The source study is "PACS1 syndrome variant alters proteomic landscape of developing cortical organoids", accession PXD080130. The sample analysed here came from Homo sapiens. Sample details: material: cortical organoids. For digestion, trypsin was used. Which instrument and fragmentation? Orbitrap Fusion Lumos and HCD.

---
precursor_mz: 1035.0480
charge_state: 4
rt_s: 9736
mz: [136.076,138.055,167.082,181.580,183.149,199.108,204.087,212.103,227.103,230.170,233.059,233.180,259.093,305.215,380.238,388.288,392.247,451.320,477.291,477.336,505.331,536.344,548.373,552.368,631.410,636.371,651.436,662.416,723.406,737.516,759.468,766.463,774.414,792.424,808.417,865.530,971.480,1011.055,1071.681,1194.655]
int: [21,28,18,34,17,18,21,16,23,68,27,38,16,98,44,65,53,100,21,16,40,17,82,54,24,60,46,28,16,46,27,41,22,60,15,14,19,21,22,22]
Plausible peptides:
* [TMTpro]-SLMSS[Phospho]PEDLTK[TMTpro]DFEELK[TMTpro]AEEVDVTK[TMTpro], probable
Mods: a TMTpro tag on the N-terminus, phosphorylation on S5, a TMTpro tag on K11, a TMTpro tag on K17 and a TMTpro tag on K25 | Elemental formula: C154[13C]28H299N32[15N]8O62PS | Calculated mass: 4136.1634 Da | Mass error: -0.1 ppm | Backbone bonds with an ion: 10 of 24 | From protein: Microtubule-associated protein 1B (MAP1B, P46821) | Residues: 828-852 | Protein's organism: Homo sapiens | Residues the ladder does not order: S5-K17, A18-E20
Explained peaks:
| m/z | ion |
|---|---|
| 305.215 | cleaved tag |
| 392.247 | b(1) |
| 451.320 | y(1) |
| 477.336 | a(2) |
| 505.331 | b(2) |
| 552.368 | y(2) |
| 636.371 | b(3) |
| 651.436 | y(3) |
| 723.406 | b(4) |
| 766.463 | y(4) |
| 792.424 | b(5)-H3PO4 |
| 865.530 | y(5) |
| 1194.655 | y(8) |